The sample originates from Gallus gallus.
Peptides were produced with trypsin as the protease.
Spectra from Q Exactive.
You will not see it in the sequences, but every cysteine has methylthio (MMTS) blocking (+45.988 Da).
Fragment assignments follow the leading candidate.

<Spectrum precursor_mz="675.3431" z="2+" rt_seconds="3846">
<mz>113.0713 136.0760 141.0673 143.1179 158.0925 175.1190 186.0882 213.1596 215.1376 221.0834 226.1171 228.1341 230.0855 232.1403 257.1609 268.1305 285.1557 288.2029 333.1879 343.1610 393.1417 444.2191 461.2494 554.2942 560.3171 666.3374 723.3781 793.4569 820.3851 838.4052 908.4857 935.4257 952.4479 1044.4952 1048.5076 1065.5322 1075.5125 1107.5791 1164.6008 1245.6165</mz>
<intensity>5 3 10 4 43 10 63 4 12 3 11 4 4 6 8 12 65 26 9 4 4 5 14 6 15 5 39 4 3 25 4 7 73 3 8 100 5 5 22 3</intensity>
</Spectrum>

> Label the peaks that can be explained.
- 1065.5322: y9
- 952.4479: y8
- 285.1557: b3
- 186.0882: b2
- 158.0925: a2
- 723.3781: y6
- 838.4052: y7
- 1164.6008: y10
- 560.3171: y5
- 461.2494: y4
- 268.1305: b3-NH3
- 175.1190: y1
- 333.1879: y3
- 1048.5076: y9-NH3
- 257.1609: a3
- 935.4257: y8-NH3
- 232.1403: y2
- 666.3374: parent-H2O^2+
- 444.2191: y4-NH3
- 228.1341: int(LN)
- 393.1417: int(NDY)
- 213.1596: int(VL)
- 343.1610: int(LND)
- 136.0760: imm(Y)

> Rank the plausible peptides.
NAVLNDYVQTGR
Probability: 0.99
Other possibilities: nothing close

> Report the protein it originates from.
Chymotrypsin like elastase 3B (CELA3B, A0A8V0YWP8), residues 180 to 191.

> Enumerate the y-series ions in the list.
y1, y2, y3, y4, y5, y6, y7, y8, y9 and y10.